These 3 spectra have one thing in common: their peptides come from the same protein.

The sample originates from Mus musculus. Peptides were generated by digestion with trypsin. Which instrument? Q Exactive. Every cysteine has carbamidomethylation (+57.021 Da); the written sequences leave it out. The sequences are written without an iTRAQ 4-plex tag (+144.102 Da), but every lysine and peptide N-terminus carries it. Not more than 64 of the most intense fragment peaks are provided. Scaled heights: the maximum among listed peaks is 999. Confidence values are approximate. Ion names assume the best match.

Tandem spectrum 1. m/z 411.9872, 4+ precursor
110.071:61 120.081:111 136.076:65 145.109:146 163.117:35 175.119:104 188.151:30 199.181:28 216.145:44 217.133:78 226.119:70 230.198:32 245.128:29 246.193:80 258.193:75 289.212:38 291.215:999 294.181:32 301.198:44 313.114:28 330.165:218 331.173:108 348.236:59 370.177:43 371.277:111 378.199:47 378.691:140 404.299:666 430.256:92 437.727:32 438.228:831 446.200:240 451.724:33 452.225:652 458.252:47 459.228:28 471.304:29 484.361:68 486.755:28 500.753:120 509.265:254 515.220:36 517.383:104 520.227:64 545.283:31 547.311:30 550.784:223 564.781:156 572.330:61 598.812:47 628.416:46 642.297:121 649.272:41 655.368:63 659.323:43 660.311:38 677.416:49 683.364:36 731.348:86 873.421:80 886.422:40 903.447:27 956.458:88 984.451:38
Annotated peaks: 291.215 y1 +K; 404.299 y2 +I; 517.383 y3 +I; 216.145 b1 +A; 331.173 b2 +D; 446.200 b3 +D; 659.323 b5 +GR; 330.165 b5++; 378.691 b6++ +P; 903.447 b7 +F; 452.225 b7++; 500.753 b8++ +P; 564.781 b9++ +Q; 628.416 y4-NH3; 642.297 b5-NH3; 370.177 b6-NH3++; 886.422 b7-NH3; 188.151 a1; 217.133 int. PF-CO; 226.119 int. PQ; 245.128 int. PF; 458.252 int. GRPF; 120.081 F immonium; 145.109 intact tag
First choice: ADDGRPFPQIIK
ID confidence: almost certain, 99%
Runners-up: none

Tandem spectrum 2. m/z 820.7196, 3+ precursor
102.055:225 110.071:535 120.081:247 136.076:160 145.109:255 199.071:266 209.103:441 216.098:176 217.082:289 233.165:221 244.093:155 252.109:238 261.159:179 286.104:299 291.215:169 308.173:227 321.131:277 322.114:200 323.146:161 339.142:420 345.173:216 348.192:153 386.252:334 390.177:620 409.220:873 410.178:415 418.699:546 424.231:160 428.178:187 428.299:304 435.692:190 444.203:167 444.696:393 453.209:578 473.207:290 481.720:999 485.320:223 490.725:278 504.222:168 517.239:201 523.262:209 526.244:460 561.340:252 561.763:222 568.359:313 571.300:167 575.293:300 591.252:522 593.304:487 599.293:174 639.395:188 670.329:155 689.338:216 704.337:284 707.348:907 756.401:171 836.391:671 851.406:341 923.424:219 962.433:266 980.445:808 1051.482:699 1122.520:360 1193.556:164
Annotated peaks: 390.177 y3 +HAY; 504.222 y4 +N; 591.252 y5 +S; 704.337 y6 +I; 851.406 y7 +F; 308.173 b1 +Y; 409.220 b2 +T; 593.304 b4 +PS; 707.348 b5 +N; 836.391 b6 +E; 923.424 b7 +S; 980.445 b8 +G; 1051.482 b9 +A; 1122.520 b10 +A; 1193.556 b11 +A; 575.293 b4-H2O; 689.338 b5-H2O; 962.433 b8-H2O; 199.071 int. ES-H2O; 209.103 int. HA; 216.098 int. SGA; 217.082 int. ES; 233.165 int. LF-CO; 244.093 int. NE; 252.109 int. NH; 261.159 int. LF; 321.131 int. SNH-H2O; 323.146 int. NHA; 339.142 int. SNH; 348.192 int. SLF; 410.178 int. SNHA; 428.178 int. PSNE; 102.055 E immonium; 110.071 H immonium; 120.081 F immonium; 136.076 Y immonium; 145.109 intact tag
First choice: YTPSNESGAAASESLFISNHAY
ID confidence: almost certain, 99%
Runners-up: none

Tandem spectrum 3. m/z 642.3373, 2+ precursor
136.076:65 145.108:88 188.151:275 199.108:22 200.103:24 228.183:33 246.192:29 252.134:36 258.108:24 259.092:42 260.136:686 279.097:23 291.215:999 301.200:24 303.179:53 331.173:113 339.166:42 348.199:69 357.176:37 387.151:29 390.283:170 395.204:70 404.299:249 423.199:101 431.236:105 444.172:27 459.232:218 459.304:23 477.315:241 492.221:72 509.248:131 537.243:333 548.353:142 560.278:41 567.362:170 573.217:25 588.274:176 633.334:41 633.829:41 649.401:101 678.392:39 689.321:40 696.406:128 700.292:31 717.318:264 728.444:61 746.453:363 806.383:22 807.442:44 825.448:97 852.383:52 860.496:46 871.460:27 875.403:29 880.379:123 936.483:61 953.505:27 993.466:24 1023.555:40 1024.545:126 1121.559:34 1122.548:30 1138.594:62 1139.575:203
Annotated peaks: 291.215 y1 +K; 404.299 y2 +I; 567.362 y3 +Y; 696.406 y4 +E; 825.448 y5 +E; 953.505 y6 +Q; 1024.545 y7 +A; 260.136 b1 +D; 331.173 b2 +A; 459.232 b3 +Q; 588.274 b4 +E; 717.318 b5 +E; 880.379 b6 +Y; 993.466 b7 +I; 678.392 y4-H2O; 807.442 y5-H2O; 936.483 y6-NH3; 700.292 b5-NH3; 303.179 a2; 431.236 a3; 560.278 a4; 689.321 a5; 852.383 a6; 633.334 precursor-H2O++; 633.829 precursor-NH3++; 200.103 int. AQ; 258.108 int. QE; 259.092 int. EE; 387.151 int. QEE; 136.076 Y immonium; 145.108 intact tag
First choice: DAQEEYIK
ID confidence: almost certain, 99%
Runners-up: none

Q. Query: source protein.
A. Fructose-bisphosphate aldolase (Aldoart2, A6ZI47).

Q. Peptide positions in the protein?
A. ADDGRPFPQIIK (88-99), DAQEEYIK (323-330), YTPSNESGAAASESLFISNHAY (343-364).

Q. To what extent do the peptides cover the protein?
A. They account for 42 of the protein's 364 residues (12%).